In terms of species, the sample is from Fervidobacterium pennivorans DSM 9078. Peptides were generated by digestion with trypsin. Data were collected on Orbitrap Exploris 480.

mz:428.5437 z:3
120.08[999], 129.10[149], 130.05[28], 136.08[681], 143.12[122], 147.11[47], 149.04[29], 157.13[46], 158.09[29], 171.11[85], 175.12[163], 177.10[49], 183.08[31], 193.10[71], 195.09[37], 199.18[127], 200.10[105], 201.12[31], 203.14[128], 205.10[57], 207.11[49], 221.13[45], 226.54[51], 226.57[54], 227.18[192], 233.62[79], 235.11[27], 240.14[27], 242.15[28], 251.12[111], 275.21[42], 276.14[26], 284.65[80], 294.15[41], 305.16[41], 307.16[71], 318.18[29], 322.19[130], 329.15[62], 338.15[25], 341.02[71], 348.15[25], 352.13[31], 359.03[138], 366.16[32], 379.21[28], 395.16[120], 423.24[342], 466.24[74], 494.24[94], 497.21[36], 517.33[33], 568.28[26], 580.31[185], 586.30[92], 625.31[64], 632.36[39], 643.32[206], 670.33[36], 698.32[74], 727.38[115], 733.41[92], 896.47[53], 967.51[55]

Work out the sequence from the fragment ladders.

Precursor m/z = 428.5437, charge = 3+, neutral mass = 1282.609 Da.

y ions read from the C-terminal end; the starting point is water plus a proton (19.018):
y1 175.12: +156.10 = R
y2 322.19: +147.07 = F
y3 423.24: +101.05 = T
y4 586.30: +163.06 = Y
y5 643.32: +57.02 = G
What is left from the last y ion to MH+: 640.30 = an open gap

Start at 1.007 (a proton) and follow the b series from the N-terminus:
b? 338.15: +337.14 = an open gap
b? 395.16: +57.01 = G
b? 494.24: +99.08 = V
b? 698.32: +204.08 = possibly F + G

Joining the ladders at b 494.24 and y 643.32: 147.06 = F

That gives [337.14 Da]GVFGYTFR; these steps do not settle the rest.

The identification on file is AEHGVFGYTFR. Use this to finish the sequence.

AEH weighs 337.139, for the gap of 337.14.
Peptide mass: 1282.609 Da (calculated).

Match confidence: 99%
Fragment annotation:
175.12 → y1
322.19 → y2
423.24 → y3
586.30 → y4
643.32 → y5
338.15 → b3
395.16 → b4
494.24 → b5
698.32 → b7
158.09 → y1-NH3
305.16 → y2-NH3
568.28 → y4-H2O
284.65 → y4-H2O++
625.31 → y5-H2O
183.08 → b2-H2O
466.24 → a5
670.33 → a7
195.09 → internal-HG
294.15 → internal-HGV
120.08 → immonium F
136.08 → immonium Y
Probable second peptide in the scan: FGLAYTDLEKK/3 at m/z 428.90, with y1 147.11, b2 205.10, y2 275.21, b3 318.18, y4 517.33, y5 632.36, y6 733.41, y7 896.47, y8 967.51